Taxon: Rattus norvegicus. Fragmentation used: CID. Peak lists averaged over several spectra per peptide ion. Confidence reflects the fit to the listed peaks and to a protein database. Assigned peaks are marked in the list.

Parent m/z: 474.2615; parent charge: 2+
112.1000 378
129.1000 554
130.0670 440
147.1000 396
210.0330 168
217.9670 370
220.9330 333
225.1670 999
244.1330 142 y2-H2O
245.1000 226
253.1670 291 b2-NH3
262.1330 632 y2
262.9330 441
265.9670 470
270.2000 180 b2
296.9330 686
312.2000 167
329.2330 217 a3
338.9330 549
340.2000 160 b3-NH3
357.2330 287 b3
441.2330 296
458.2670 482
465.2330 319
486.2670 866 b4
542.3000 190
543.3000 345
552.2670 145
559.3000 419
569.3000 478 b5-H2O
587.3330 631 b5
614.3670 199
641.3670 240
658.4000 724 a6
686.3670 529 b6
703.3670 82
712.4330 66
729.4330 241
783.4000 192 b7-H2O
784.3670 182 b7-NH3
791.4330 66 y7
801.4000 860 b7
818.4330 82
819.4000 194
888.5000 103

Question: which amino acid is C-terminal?
Lysine (K).

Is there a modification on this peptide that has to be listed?
No, nothing to report.

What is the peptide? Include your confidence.
1) RLSETVDK	99%

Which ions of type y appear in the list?
y2 and y7.

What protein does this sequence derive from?
Liprin-alpha-3 (Ppfia3, Q91Z79), residues 429 to 436.

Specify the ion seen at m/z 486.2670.
For m/z 486.2670, the assignment is b4: the first 4 residues (RLSE), charge 1+.